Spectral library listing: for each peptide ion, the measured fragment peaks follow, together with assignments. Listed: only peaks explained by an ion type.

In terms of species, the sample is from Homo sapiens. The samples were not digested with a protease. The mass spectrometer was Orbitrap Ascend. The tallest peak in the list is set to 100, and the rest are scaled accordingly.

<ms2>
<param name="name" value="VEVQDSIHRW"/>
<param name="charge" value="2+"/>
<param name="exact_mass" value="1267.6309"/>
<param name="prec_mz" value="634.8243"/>
<moz>201.124 229.119 361.198 498.252 698.374 813.400 941.460 1040.526</moz>
<i>27.1 34.7 13.7 11.8 24.9 38.0 32.5 100.0</i>
<annotation>"a2+" "b2+" "y2+" "y3+" "y5+" "y6+" "y7+" "y8+"</annotation>
</ms2>
Confidence: 0.99

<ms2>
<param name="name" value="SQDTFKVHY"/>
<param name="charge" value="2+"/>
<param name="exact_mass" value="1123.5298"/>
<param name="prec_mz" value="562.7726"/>
<moz>110.071 120.081 136.076 182.081 199.071 216.098 301.128 314.097 319.141 331.126 418.206 510.250 519.253 546.300 554.261 693.374 794.421 806.399 891.431 909.447 915.468 943.455 1020.466 1124.531</moz>
<i>8.3 6.4 14.0 6.9 5.1 21.0 2.7 3.3 14.4 6.9 5.4 3.1 3.1 5.2 3.8 7.8 9.4 6.3 3.7 49.5 9.8 21.9 10.9 100.0</i>
<annotation>"H immonium" "F immonium" "Y immonium" "y1+" "b2-NH3+" "b2+" "y2-H2O+" "b3-NH3+" "y2+" "b3+" "y3+" "y8-H2O++" "y8++" "y4+" "precursor-NH3++" "y5+" "y6+" "b7+" "y7-H2O+" "y7+" "a8+" "b8+" "y8-NH3+" "precursor+"</annotation>
</ms2>
Confidence: 0.99

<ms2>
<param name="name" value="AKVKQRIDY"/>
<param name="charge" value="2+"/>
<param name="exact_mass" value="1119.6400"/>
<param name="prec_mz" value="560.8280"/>
<moz>200.140 281.198 299.208 694.352 711.464 796.552 822.448 824.549 921.517 939.574 1049.614 1120.648</moz>
<i>4.2 1.2 2.1 4.5 1.1 1.3 11.1 1.2 17.9 10.1 3.3 100.0</i>
<annotation>"b2+" "b3-H2O+" "b3+" "y5+" "b6+" "a7+" "y6+" "b7+" "y7+" "b8+" "y8+" "precursor+"</annotation>
</ms2>
Confidence: 0.99

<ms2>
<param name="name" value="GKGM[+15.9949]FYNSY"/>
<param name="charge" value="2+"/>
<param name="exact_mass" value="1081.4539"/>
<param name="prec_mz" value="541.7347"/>
<moz>120.081 136.076 182.081 186.124 269.114 365.147 700.315 814.357 901.391</moz>
<i>18.2 100.0 63.9 25.0 23.5 13.4 13.1 21.6 15.5</i>
<annotation>"F immonium" "Y immonium" "y1+" "b2+" "y2+" "y3-H2O+" "b6+" "b7+" "b8+"</annotation>
</ms2>
Confidence: 0.98